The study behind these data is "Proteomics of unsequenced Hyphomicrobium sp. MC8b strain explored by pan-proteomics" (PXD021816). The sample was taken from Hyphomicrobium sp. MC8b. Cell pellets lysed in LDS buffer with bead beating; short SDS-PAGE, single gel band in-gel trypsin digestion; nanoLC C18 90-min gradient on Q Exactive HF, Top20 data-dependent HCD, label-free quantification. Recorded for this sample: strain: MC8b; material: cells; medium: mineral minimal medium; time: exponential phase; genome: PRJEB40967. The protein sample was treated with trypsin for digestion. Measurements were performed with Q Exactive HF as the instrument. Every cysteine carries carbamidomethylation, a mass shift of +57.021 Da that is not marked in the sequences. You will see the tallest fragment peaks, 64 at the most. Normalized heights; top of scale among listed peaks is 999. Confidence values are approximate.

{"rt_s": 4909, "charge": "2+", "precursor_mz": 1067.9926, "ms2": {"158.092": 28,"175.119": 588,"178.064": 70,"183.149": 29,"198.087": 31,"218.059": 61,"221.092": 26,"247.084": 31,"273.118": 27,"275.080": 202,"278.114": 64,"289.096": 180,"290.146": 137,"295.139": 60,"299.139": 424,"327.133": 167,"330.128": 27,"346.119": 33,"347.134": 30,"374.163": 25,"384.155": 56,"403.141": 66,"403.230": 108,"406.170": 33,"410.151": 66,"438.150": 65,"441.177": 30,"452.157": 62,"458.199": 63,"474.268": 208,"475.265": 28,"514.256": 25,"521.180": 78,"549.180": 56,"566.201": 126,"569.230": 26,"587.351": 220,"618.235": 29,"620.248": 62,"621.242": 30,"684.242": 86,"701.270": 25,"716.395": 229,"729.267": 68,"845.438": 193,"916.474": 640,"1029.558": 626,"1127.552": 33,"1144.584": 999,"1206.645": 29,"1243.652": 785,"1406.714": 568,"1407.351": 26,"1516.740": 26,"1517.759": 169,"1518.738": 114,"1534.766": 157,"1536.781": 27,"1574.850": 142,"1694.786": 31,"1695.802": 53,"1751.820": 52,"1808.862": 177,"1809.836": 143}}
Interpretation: YYGGCQYVDIAEQ[+0.9840]LAIDR
Certainty: 0.99
Alternatives: nothing close
Chemical formula: C94H139N23O32S; Theoretical neutral mass: 2133.9677 Da; Cleavages seen: 16 of 17; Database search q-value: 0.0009
Fragment ions:
y10	1144.584
y11	1243.652
y8	916.474
y9	1029.558
y1	175.119
y12	1406.714
a2	299.139
y6	716.395
y5	587.351
y4	474.268
internal GGC	275.080
y7	845.438
internal CQ	289.096
y16	1808.862
y13-NH3	1517.759
b2	327.133
y13	1534.766
y2	290.146
y3	403.230
b6	729.267
internal GGCQ	403.141
internal YGG	278.114
internal CQY	452.157
internal GC	218.059
b3	384.155
y15	1751.820
internal GCQ	346.119
y10-NH3	1127.552
b4	441.177
y1-NH3	158.092
internal AEQ[+0.9840]	330.128
y2-NH3	273.118
internal YG	221.092
a6	701.270